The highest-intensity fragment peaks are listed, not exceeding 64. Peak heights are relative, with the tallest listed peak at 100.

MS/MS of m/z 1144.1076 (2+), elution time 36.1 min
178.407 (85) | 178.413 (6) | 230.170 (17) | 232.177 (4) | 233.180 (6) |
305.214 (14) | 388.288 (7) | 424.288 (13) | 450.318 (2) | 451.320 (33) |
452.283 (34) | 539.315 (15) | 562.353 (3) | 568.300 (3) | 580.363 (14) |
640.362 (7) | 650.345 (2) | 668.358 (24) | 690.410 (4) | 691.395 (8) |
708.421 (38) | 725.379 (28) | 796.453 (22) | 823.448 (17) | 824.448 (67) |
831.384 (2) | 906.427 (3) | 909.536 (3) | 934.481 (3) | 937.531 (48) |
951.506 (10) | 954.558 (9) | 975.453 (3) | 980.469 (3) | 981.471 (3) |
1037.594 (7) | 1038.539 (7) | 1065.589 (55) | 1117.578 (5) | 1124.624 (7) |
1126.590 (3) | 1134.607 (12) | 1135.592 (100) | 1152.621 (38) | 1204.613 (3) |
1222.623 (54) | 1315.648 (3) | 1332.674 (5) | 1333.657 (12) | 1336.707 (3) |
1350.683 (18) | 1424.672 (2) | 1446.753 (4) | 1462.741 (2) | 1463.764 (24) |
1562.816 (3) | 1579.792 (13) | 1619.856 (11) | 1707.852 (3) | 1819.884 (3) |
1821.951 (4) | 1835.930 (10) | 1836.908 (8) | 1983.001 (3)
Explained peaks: 451.320 is y1, 580.363 is y2, 708.421 is y3, 823.448 is y4, 951.506 is y5, 1038.539 is y6, 1135.592 is y7, 568.300 is y7^2, 1222.623 is y8, 1350.683 is y9, 1463.764 is y10, 1619.856 is y12, 1835.930 is y14, 452.283 is b1, 539.315 is b2, 668.358 is b3, 725.379 is b4, 824.448 is b5, 937.531 is b6, 1065.589 is b7, 1152.621 is b8, 1336.707 is b10, 1579.792 is b12, 1707.852 is b13, 1836.908 is b14, 562.353 is y2-H2O, 690.410 is y3-H2O, 691.395 is y3-NH3, 934.481 is y5-NH3, 1117.578 is y7-H2O, 1204.613 is y8-H2O, 1332.674 is y9-H2O, 1333.657 is y9-NH3, 650.345 is b3-H2O, 1134.607 is b8-H2O, 1446.753 is b11-H2O, 424.288 is a1, 640.362 is a3, 796.453 is a5, 909.536 is a6, 1037.594 is a7, 1124.624 is a8, 305.214 is whole tag
Peptide matches:
#1 [TMTpro]-FSEGVLQSPSQDQEK[TMTpro], confident
Modifications: a TMTpro tag on the N-terminus and a TMTpro tag on K15
Molecular formula: C87[13C]14H161N21[15N]4O34
Theoretical neutral mass: 2286.1989 Da
Cleavages seen: 14 of 14
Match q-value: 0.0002
Protein: 182 kDa tankyrase-1-binding protein (TNKS1BP1, Q9C0C2)
Residues: 428-442
Neutral mass: 2286.201 Da

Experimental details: organism=Homo sapiens. Sample conditions: strain: HCT116; material: cell lysate; extract: soluble fraction after 48-58 °C heat gradient; multiplexed treatments: water control, O-acetyl-ADP-ribose, ADP-ribose, nicotinamide, NAD, AMP (1 mM each). The digesting enzyme was trypsin. Peptides were fragmented with HCD and the spectra were recorded on Orbitrap Fusion Lumos.